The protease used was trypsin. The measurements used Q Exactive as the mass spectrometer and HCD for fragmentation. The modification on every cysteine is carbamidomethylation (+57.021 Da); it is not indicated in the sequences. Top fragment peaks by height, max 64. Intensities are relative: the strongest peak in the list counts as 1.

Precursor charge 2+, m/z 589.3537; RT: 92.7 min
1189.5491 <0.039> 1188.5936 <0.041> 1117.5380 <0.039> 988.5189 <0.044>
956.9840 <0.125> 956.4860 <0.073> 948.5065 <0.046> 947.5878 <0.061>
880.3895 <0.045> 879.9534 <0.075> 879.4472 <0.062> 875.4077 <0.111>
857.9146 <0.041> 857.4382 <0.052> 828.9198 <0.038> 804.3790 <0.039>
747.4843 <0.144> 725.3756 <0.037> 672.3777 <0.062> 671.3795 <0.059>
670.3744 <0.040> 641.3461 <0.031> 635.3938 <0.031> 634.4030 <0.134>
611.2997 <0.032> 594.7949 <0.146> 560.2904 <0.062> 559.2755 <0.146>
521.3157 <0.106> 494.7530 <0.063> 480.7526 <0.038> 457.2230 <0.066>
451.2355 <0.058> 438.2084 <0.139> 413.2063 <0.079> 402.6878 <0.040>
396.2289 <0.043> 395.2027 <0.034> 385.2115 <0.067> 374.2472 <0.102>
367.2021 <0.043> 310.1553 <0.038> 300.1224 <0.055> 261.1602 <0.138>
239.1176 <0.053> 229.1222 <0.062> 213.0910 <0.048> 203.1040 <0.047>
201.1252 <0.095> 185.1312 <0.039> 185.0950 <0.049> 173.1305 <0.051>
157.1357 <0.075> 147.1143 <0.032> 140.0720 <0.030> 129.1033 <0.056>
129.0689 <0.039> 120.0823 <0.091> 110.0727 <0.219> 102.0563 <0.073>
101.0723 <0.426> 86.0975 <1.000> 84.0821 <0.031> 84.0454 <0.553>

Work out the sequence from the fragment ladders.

Converting the precursor at m/z 589.3537 (2+) to neutral mass gives 1176.693 Da.

y series, read from the C-terminus, starting from water plus a proton (19.018):
y1 147.1143: +128.0965 = K
y2 261.1602: +114.0459 = N
y3 374.2472: +113.0870 = L/I
y4 521.3157: +147.0685 = F
y5 634.4030: +113.0873 = L/I
y6 747.4843: +113.0813 = L/I
y8 947.5878: +200.1035 = tentatively L/I + S, or T + V, order unknown
What remains between the final y ion and the whole peptide (MH+)? 230.11 = tentatively M + V, order unknown

From these steps alone: {230.11}{200.1035}LLFLNK. L = Leu or Ile.

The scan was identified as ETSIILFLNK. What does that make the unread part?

- ET: calculated 230.090, observed 230.11
- SI: calculated 200.116, observed 200.1035
Total: 1176.675 Da calculated, 1176.693 Da from the precursor.

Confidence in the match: confident
Labelled peaks: 147.1143 y1 +K; 261.1602 y2 +N; 374.2472 y3 +L; 521.3157 y4 +F; 634.4030 y5 +L; 747.4843 y6 +I; 947.5878 y8 +SI; 129.1033 y1-18; 213.0910 b2-18; 300.1224 b3-18; 413.2063 b4-18; 102.0563 a1; 203.1040 a2; 84.0454 imm(E-18); 84.0821 imm(K-17); 86.0975 imm(L/I); 120.0823 imm(F)